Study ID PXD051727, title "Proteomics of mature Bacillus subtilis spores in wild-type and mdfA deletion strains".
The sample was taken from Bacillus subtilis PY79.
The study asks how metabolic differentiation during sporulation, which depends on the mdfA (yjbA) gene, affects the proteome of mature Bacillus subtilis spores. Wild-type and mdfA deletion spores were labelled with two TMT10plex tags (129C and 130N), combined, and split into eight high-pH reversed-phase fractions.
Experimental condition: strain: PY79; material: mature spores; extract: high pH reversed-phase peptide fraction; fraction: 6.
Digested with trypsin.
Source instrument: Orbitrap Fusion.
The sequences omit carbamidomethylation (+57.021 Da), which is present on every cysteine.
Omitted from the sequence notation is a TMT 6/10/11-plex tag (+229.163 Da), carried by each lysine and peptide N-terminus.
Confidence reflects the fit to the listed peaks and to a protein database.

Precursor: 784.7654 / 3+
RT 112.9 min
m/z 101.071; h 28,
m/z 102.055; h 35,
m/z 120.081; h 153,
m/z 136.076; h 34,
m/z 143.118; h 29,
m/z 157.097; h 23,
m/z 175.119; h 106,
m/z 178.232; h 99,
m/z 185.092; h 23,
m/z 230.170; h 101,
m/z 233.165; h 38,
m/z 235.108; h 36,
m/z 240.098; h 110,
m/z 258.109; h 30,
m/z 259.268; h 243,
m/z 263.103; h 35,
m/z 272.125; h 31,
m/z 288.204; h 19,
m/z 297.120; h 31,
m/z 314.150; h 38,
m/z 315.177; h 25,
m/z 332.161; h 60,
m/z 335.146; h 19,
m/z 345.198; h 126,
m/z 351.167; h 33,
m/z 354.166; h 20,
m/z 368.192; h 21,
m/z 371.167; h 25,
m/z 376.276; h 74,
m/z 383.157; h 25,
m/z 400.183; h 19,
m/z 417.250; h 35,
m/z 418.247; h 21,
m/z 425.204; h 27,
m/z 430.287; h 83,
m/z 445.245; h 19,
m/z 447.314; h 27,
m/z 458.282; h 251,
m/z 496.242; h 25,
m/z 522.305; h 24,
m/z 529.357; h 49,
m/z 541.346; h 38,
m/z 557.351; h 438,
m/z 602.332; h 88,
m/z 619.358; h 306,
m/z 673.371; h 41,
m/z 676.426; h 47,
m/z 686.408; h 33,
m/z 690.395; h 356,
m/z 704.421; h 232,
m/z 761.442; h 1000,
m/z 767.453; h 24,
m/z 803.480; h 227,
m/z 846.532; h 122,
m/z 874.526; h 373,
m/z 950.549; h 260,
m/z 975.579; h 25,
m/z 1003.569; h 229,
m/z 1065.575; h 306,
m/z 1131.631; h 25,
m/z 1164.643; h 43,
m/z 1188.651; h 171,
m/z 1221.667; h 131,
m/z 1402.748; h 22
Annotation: 101.071 (imm. Q); 102.055 (imm. E); 120.081 (imm. F); 157.097 (internal-GV); 175.119 (y1); 185.092 (internal-PS); 230.170 (whole tag); 235.108 (internal-SF); 240.098 (internal-EQ-H2O); 258.109 (internal-EQ); 263.103 (internal-DF); 272.125 (internal-GVD); 288.204 (y2); 314.150 (internal-PSF-H2O); 332.161 (internal-PSF); 345.198 (b1); 400.183 (internal-QGVD); 417.250 (internal-IVFG); 418.247 (y3-NH3); 430.287 (a2); 445.245 (internal-PSFI); 458.282 (b2); 522.305 (y4); 529.357 (a3); 557.351 (b3); 602.332 (y5-NH3); 619.358 (y5); 673.371 (y6-NH3); 676.426 (a4); 686.408 (b4-H2O); 690.395 (y6); 704.421 (b4); 761.442 (b5); 803.480 (y7); 846.532 (a6); 874.526 (b6); 950.549 (y8); 975.579 (a7); 1003.569 (b7); 1065.575 (y9); 1131.631 (b8); 1164.643 (y10); 1188.651 (b9); 1221.667 (y11); 1402.748 (b11)
Top hit: DIVFGIEQGVDFIAPSFIR
Reliability: firm
Chemical formula: C108[13C]4H171N24[15N]O30
Calculated monoisotopic mass: 2351.2728 Da
Matched intensity: 87%
Backbone bonds with an ion: 17 of 18
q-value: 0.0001
Protein: Pyruvate kinase (pyk, P80885)
Organism: Bacillus subtilis